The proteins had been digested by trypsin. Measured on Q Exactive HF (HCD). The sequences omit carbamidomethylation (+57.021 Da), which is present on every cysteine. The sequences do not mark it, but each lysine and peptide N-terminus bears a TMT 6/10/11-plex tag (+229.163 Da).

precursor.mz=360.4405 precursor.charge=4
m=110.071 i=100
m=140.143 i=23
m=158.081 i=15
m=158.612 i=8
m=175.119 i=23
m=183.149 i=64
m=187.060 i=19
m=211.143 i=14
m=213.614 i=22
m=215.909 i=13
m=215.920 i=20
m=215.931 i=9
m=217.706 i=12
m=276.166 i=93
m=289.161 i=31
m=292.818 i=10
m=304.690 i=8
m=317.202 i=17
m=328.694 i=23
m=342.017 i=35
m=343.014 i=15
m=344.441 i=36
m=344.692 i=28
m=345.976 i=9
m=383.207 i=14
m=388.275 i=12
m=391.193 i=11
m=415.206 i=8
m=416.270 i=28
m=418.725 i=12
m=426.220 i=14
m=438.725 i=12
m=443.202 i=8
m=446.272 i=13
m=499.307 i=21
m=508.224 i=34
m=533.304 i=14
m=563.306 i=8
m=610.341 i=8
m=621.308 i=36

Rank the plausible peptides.
SVM[+15.9949]HEALHNR
Posterior probability: 99%
Other candidates: n/a

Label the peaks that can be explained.
175.119 = y1, 289.161 = y2, 426.220 = y3, 213.614 = y3(2+), 610.341 = y5, 438.725 = y7(2+), 292.818 = y7(3+), 317.202 = b1, 416.270 = b2, 563.306 = b3, 415.206 = b5(2+), 499.307 = b3-64, 388.275 = a2, 344.441 = precursor-64(4+), 110.071 = Imm-H, 344.692 = precursor-64(4+) 13C

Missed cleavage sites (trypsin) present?
Missed cleavages: none.